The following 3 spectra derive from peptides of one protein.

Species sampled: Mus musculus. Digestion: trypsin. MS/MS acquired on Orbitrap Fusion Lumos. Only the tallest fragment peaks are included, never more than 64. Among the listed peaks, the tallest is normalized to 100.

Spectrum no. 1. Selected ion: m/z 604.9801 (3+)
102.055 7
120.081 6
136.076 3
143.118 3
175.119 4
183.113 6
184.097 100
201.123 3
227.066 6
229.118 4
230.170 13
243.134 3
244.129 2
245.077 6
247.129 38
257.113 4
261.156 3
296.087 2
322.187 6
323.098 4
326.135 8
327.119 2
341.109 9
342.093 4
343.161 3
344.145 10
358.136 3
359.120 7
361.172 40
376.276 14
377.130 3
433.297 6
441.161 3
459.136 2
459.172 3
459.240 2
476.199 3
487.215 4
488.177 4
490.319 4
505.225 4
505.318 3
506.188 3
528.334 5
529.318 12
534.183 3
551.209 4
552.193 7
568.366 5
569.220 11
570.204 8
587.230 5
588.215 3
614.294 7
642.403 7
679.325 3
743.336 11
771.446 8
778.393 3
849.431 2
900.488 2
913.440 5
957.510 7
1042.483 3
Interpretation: [TMT6plex]-ALN[Deamidated]LEEGIEYEFR
P(correct): 0.95
Interpreted peaks:
102.06	immonium E
120.08	immonium F
136.08	immonium Y
175.12	y1
230.17	tag ion
322.19	y2
529.32	b3
614.29	y4
642.40	b4
743.34	y5
771.45	b5
900.49	b6
913.44	y7
957.51	b7
1042.48	y8

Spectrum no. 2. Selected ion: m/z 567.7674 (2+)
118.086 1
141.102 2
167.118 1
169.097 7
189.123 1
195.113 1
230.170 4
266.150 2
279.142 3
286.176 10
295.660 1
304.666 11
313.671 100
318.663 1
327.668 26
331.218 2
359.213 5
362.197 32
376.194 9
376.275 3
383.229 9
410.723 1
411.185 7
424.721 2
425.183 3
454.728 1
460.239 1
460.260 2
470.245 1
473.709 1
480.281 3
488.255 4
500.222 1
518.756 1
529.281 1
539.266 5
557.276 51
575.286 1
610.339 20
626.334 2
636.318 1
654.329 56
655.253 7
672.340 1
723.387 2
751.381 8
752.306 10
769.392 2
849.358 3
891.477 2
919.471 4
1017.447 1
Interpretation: [TMT6plex]-EES[Phospho]PPPAV
P(correct): 0.99
Interpreted peaks:
118.09	y1
141.10	internal PA-CO
167.12	internal PP-CO
169.10	internal PA
189.12	y2
195.11	internal PP
230.17	tag ion
266.15	internal PPA
286.18	y3
331.22	a1
359.21	b1
383.23	y4
460.26	a2
470.25	b2-H2O
480.28	y5
488.26	b2
557.28	b3-H3PO4
654.33	b4-H3PO4
655.25	b3
751.38	b5-H3PO4
752.31	b4
849.36	b5
919.47	b7-H3PO4
1017.45	b7

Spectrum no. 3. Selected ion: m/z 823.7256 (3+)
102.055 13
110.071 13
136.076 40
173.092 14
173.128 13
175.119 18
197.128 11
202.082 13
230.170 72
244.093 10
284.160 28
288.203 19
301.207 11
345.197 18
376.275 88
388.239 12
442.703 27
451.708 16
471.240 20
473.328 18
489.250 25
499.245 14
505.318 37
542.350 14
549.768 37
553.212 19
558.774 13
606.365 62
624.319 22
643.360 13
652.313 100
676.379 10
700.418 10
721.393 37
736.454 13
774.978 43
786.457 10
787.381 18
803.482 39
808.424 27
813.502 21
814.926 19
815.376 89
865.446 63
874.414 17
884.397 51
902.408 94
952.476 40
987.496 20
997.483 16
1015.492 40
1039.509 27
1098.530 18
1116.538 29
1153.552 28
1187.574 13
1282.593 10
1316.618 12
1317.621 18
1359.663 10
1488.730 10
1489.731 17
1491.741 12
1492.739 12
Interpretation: [TMT6plex]-DSGYYSLTAENSSGSDTQ[Deamidated]K[TMT6plex]
P(correct): 0.99
Interpreted peaks:
102.06	immonium E
136.08	immonium Y
173.09	internal TA
202.08	internal NS
230.17	tag ion
244.09	internal EN
345.20	b1
376.28	y1
471.24	b3-H2O
489.25	b3
505.32	y2
606.37	y3
624.32	a4
652.31	b4
721.39	y4
787.38	a5
808.42	y5
815.38	b5
865.45	y6
874.41	a6
884.40	b6-H2O
902.41	b6
952.48	y7
987.50	a7
997.48	b7-H2O
1015.49	b7
1039.51	y8
1098.53	b8-H2O
1116.54	b8
1153.55	y9
1187.57	b9
1282.59	y10
1316.62	b10
1317.62	b10+i

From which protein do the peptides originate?
Titin (Ttn, A2ASS6).